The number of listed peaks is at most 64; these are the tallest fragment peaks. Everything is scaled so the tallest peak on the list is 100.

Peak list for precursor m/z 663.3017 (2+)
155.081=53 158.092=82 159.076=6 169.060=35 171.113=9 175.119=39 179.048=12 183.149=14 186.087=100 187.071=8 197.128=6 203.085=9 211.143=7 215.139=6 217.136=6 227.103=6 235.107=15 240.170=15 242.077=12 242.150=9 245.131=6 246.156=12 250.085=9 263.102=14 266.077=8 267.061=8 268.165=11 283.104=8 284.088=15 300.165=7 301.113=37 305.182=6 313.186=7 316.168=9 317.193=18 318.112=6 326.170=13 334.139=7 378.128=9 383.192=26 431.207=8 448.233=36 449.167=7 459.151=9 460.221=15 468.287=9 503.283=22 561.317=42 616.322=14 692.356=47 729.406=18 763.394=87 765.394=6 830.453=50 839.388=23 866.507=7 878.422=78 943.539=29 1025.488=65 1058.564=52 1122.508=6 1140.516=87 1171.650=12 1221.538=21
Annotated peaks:
- y1 +R, 175.119
- y2 +A, 246.156
- y3 +A, 317.193
- y4 +M, 448.233
- y5 +L, 561.317
- y6 +M, 692.356
- y7 +A, 763.394
- y8 +D, 878.422
- y9 +F, 1025.488
- y10 +D, 1140.516
- b2 +NA, 186.087
- b3 +D, 301.113
- y3-NH3, 300.165
- y4-NH3, 431.207
- y10-H2O, 1122.508
- b2-NH3, 169.060
- b3-H2O, 283.104
- b3-NH3, 284.088
- a2, 158.092
- internal AD-CO, 159.076
- internal AD, 187.071
- internal AM, 203.085
- internal ML-CO, 217.136
- internal DF-CO, 235.107
- internal ML, 245.131
- internal DF, 263.102
- internal AML, 316.168
- internal DAM, 318.112
- internal ADF, 334.139
- internal DFD, 378.128
- internal ADFD, 449.167
Ranking:
* NADFDAMLMAAR (99%)
PTMs: none
Molecular formula: C55H88N16O18S2
Theoretical neutral mass: 1324.5904 Da
Matched intensity: 63%
Cleavages seen: 10 of 11
Taxon: Ruegeria pomeroyi
Neutral mass: 1324.589 Da

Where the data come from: The study's record names Alteromonas macleodii and Ruegeria pomeroyi DSS-3. Conditions of this sample: strain: DSS-3; material: cells; medium: acetate. Protease used: trypsin. The experiment used Orbitrap Fusion as its mass spectrometer.